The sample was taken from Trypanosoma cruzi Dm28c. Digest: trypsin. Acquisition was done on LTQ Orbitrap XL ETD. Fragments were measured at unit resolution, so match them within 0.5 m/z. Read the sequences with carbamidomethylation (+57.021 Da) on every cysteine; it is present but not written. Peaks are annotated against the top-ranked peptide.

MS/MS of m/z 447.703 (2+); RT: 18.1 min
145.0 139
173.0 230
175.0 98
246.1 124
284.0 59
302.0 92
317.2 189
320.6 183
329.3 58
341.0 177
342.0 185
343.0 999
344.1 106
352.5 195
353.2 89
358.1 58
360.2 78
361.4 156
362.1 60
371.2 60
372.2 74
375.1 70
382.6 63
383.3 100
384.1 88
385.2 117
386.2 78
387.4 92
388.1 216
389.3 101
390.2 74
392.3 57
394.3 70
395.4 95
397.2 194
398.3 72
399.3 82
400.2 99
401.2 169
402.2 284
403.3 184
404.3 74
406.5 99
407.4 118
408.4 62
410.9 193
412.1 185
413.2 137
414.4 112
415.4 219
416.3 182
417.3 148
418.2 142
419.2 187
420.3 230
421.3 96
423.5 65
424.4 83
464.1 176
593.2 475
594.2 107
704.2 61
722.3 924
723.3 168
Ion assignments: y1 175.0; y2 246.1; y3 317.2; y4 464.1; y5 593.2; y6 722.3; y7++ 397.2; b2 173.0; b3 302.0; y6-H2O 704.2; b3-H2O 284.0; a2 145.0; y5 iso1 594.2; y6 iso1 723.3
Assignment: TAEEM[Oxidation]AAR
Chance of being right: 0.99
Modifications: oxidation on M5
Share of listed intensity explained: 30%
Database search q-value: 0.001
Species: Trypanosoma cruzi